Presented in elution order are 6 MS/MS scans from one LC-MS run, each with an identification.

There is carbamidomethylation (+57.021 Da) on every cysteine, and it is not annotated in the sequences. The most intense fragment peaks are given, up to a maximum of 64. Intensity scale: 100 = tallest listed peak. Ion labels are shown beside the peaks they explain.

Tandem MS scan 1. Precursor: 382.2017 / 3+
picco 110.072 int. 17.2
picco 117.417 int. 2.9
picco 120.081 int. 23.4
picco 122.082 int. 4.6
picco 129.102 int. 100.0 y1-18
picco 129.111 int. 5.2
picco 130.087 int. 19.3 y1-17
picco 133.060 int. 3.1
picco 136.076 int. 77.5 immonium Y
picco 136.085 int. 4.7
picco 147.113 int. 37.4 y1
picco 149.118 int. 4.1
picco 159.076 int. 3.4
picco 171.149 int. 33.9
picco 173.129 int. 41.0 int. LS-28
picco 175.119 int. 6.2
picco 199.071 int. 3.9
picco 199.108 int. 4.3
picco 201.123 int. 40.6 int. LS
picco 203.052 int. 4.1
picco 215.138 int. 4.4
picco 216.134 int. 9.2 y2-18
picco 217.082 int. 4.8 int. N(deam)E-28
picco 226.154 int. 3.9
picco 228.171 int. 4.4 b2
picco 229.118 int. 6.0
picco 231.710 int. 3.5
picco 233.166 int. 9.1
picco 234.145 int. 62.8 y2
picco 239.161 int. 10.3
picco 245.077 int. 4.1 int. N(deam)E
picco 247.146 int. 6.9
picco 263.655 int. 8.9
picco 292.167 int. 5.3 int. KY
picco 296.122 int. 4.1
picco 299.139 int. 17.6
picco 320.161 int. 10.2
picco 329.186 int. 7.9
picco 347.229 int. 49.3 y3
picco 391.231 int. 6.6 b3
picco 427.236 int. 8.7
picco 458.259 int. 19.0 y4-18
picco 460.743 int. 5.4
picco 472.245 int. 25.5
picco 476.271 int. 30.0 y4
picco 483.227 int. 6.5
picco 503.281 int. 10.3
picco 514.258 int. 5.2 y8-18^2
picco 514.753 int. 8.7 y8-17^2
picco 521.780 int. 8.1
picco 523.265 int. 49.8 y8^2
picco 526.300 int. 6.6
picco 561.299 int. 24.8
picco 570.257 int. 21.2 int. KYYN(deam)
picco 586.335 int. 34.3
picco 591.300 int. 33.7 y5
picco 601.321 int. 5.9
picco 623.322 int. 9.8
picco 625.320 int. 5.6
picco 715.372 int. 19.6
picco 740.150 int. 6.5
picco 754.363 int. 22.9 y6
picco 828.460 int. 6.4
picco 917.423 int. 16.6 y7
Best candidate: VKYYN(deam)ELSK, 99%
Mods: deamidation on N5 | Intensity explained: 63% | Bonds covered: 8 of 8 | Source protein: 4-galactosyl-N-acetylglucosaminide 3-alpha-L-fucosyltransferase 9 (FUT9, Q9Y231) | Organism: Homo sapiens

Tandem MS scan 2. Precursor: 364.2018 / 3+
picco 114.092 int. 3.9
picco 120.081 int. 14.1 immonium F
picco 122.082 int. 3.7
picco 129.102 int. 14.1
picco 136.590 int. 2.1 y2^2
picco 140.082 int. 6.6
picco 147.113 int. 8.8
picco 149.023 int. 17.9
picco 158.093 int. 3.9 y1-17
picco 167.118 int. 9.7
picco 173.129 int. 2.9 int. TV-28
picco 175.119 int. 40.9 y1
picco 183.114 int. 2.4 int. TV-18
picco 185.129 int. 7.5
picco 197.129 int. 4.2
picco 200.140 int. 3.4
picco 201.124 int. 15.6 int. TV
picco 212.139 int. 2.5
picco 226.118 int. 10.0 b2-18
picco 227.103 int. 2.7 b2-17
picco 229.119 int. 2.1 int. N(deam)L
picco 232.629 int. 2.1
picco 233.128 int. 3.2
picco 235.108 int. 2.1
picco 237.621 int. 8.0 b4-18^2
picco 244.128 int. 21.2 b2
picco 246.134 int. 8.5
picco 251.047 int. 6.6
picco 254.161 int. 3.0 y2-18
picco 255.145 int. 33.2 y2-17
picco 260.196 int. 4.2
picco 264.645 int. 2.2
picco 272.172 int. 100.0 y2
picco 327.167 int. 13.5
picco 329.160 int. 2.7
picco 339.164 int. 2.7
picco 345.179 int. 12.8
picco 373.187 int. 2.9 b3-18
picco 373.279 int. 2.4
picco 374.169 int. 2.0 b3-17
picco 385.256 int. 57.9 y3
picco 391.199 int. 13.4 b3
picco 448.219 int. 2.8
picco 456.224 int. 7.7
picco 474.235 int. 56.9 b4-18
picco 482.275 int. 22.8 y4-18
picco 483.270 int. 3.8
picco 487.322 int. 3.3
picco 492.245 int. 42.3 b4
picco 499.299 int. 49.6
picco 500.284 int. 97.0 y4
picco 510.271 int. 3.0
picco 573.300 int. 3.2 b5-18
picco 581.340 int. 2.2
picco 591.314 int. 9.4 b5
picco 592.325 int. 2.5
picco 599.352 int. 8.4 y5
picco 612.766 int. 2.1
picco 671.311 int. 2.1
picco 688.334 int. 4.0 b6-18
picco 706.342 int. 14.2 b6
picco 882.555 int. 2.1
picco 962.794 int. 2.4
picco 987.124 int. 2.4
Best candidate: KDFTVN(deam)LPR, 99%
Mods: deamidation on N6 | Intensity explained: 72% | Bonds covered: 7 of 8 | Source protein: 4-galactosyl-N-acetylglucosaminide 3-alpha-L-fucosyltransferase 9 (FUT9, Q9Y231) | Organism: Homo sapiens

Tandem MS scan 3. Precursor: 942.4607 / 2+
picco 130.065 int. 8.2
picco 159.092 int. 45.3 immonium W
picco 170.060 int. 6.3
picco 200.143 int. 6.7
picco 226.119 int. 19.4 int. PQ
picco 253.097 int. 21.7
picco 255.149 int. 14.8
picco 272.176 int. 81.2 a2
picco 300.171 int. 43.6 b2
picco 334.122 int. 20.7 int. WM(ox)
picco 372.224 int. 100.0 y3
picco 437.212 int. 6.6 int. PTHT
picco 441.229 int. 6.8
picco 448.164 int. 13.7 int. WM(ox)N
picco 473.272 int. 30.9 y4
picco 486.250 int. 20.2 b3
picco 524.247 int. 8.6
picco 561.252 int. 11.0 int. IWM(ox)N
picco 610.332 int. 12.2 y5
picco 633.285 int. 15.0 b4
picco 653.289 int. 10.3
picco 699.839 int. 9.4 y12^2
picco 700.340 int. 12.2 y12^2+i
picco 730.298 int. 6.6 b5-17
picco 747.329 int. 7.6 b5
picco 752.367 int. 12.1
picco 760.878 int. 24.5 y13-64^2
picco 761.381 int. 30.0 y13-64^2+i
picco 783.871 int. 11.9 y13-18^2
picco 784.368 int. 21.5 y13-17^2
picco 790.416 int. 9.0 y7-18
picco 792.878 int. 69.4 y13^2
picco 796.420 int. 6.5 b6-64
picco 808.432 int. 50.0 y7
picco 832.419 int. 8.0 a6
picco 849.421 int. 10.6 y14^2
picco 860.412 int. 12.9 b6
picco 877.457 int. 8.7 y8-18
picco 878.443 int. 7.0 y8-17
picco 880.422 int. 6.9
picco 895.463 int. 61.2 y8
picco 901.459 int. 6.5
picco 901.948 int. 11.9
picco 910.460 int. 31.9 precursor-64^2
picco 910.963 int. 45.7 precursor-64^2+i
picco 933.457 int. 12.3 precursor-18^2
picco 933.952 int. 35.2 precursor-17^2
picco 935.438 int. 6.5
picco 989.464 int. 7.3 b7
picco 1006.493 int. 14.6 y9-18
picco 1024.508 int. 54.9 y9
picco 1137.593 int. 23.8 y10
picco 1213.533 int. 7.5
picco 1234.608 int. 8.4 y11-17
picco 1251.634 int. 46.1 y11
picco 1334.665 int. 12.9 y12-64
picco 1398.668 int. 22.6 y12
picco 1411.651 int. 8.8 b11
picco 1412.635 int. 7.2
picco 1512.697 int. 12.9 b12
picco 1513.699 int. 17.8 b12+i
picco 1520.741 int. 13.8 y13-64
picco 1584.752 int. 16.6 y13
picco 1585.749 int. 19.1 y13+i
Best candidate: WIWM(ox)NLESPTHTPQK, 99%
Mods: oxidation on M4 | Intensity explained: 89% | Bonds covered: 11 of 14 | Source protein: 4-galactosyl-N-acetylglucosaminide 3-alpha-L-fucosyltransferase 9 (FUT9, Q9Y231) | Organism: Homo sapiens

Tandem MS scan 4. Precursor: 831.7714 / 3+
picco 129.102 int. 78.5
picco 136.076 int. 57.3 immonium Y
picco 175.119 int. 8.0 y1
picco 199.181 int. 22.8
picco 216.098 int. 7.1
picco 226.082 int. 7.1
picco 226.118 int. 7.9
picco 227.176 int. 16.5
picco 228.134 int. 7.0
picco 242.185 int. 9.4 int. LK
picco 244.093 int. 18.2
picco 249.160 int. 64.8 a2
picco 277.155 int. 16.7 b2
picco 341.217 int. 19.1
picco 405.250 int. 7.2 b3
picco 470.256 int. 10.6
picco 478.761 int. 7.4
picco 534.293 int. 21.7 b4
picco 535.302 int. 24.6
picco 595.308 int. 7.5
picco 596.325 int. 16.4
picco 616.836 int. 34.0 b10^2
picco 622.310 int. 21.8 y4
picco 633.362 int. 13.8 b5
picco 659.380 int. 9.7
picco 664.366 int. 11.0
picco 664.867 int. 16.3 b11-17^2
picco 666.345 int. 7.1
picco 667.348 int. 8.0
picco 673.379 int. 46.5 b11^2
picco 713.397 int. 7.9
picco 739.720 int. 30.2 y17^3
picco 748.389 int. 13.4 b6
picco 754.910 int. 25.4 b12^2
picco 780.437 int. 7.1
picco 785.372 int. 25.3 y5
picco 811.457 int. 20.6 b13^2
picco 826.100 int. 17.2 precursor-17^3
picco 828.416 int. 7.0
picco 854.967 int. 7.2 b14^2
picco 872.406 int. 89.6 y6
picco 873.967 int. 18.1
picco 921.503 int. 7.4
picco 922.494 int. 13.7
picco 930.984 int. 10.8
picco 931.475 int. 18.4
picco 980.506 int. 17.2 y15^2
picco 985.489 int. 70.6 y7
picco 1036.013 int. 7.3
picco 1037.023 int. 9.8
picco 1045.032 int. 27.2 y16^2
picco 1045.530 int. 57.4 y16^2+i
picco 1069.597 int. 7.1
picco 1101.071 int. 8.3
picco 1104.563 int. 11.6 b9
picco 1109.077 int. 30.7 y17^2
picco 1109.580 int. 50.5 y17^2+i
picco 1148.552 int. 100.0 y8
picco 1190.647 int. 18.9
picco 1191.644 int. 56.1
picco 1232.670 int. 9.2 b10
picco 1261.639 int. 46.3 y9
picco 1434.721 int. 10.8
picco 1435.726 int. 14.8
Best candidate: YLKEVDKNNKLYLSYFNWR, 99%
Mods: none | Intensity explained: 65% | Bonds covered: 13 of 18 | Source protein: 4-galactosyl-N-acetylglucosaminide 3-alpha-L-fucosyltransferase 9 (FUT9, Q9Y231) | Organism: Homo sapiens

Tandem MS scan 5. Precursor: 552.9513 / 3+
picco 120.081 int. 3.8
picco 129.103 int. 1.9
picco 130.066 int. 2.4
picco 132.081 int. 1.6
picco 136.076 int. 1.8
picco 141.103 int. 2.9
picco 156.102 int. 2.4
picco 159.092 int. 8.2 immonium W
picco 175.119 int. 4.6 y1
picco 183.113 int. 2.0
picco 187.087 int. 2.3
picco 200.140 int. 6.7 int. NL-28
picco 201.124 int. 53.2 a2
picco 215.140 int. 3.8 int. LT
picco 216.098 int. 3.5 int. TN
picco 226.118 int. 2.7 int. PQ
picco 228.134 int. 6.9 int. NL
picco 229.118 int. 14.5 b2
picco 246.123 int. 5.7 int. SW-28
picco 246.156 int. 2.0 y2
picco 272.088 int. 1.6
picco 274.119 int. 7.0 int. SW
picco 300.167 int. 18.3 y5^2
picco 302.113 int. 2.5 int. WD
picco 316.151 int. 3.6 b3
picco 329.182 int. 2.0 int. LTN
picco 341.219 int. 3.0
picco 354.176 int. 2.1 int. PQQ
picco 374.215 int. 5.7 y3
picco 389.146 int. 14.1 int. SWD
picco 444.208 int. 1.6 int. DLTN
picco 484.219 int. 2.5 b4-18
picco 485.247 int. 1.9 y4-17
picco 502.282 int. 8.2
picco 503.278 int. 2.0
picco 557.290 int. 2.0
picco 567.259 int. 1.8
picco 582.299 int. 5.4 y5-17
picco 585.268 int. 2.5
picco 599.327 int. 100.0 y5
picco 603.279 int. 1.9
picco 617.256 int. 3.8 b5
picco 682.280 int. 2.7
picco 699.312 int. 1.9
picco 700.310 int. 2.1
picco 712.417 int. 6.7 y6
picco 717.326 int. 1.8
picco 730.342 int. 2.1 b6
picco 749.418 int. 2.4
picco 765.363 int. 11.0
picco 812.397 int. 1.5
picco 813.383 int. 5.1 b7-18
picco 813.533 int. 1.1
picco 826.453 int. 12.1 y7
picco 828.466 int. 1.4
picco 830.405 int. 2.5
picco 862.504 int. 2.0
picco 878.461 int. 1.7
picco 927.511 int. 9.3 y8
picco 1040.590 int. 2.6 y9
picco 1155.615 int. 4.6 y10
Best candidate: DISWDLTNLPQQAR, 99%
Mods: none | Intensity explained: 81% | Bonds covered: 11 of 13 | Source protein: 4-galactosyl-N-acetylglucosaminide 3-alpha-L-fucosyltransferase 9 (FUT9, Q9Y231) | Organism: Homo sapiens

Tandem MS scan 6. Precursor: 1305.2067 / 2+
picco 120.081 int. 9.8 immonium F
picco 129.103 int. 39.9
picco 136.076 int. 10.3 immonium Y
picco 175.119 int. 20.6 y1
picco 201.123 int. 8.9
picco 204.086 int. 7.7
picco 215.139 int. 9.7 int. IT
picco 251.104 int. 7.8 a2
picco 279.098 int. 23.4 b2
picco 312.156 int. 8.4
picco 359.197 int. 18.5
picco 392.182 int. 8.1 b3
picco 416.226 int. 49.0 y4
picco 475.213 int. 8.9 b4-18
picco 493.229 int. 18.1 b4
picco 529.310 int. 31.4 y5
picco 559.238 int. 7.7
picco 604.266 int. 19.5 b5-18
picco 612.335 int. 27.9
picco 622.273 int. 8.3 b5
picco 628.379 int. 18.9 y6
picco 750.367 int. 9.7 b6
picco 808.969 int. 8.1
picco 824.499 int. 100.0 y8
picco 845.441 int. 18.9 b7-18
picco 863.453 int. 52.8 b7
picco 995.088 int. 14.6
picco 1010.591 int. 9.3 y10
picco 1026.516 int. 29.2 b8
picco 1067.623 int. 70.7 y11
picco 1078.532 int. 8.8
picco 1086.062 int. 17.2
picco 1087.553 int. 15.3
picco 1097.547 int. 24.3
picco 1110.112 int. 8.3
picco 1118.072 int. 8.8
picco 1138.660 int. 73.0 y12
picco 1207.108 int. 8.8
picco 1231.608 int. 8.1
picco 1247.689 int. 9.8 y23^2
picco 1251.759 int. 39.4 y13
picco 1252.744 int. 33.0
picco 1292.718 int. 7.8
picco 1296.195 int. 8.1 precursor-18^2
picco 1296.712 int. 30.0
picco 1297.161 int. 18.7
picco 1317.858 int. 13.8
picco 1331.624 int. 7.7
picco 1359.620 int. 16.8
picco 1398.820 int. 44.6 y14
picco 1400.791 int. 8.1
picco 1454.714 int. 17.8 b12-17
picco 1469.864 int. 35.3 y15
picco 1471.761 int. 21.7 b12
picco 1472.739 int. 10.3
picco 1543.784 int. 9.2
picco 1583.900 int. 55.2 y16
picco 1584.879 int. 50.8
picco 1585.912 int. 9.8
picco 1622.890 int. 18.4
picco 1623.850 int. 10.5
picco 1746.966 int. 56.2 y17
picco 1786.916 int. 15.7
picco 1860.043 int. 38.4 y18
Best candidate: DYITEKLYNAFLAGSVPVVLGPSR, 99%
Mods: none | Intensity explained: 65% | Bonds covered: 19 of 23 | Source protein: 4-galactosyl-N-acetylglucosaminide 3-alpha-L-fucosyltransferase 9 (FUT9, Q9Y231) | Organism: Homo sapiens

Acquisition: Species: Homo sapiens. The digestion used trypsin. Acquired with HCD fragmentation.